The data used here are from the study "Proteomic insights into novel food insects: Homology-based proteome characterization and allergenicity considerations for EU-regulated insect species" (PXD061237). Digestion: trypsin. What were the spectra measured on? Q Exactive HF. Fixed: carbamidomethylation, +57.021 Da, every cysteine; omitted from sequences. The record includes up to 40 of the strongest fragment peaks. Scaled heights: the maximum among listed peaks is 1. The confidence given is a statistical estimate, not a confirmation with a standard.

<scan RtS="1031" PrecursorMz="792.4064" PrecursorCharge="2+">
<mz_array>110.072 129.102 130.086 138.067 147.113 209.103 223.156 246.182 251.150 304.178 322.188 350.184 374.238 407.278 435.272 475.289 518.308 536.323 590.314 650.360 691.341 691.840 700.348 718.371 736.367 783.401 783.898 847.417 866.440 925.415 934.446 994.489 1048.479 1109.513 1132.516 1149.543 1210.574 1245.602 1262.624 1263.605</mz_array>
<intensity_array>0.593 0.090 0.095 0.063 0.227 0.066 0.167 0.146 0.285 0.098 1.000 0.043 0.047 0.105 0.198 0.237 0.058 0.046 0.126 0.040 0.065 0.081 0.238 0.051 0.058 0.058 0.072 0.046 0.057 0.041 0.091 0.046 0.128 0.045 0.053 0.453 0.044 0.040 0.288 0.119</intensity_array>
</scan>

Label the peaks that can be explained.
147.113  y1
246.182  y2
374.238  y3
475.289  y4
590.314  y5
718.371  y6
847.417  y7
934.446  y8
1048.479  y9
1149.543  y10
1262.624  y11
700.348  y12++
322.188  b3
435.272  b4
536.323  b5
650.360  b6
866.440  b8
994.489  b9
1109.513  b10
1210.574  b11
129.102  y1-H2O
130.086  y1-NH3
1132.516  y10-NH3
1245.602  y11-NH3
691.341  y12-H2O++
691.840  y12-NH3++
304.178  b3-H2O
518.308  b5-H2O
407.278  a4
783.401  precursor-H2O++
783.898  precursor-NH3++
209.103  internal AH
223.156  internal HL-CO
251.150  internal HL
110.072  imm(H)

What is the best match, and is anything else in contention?
- LAHLTNSEQN[+0.9840]TQVK (0.99)

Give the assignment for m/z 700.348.
The ion y12++ gives the peak at m/z 700.348; it corresponds to the last 12 residues (HLTNSEQNTQVK), charge 2+.

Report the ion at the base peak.
m/z 322.188, ion b3, the first 3 residues (LAH), charge 1+.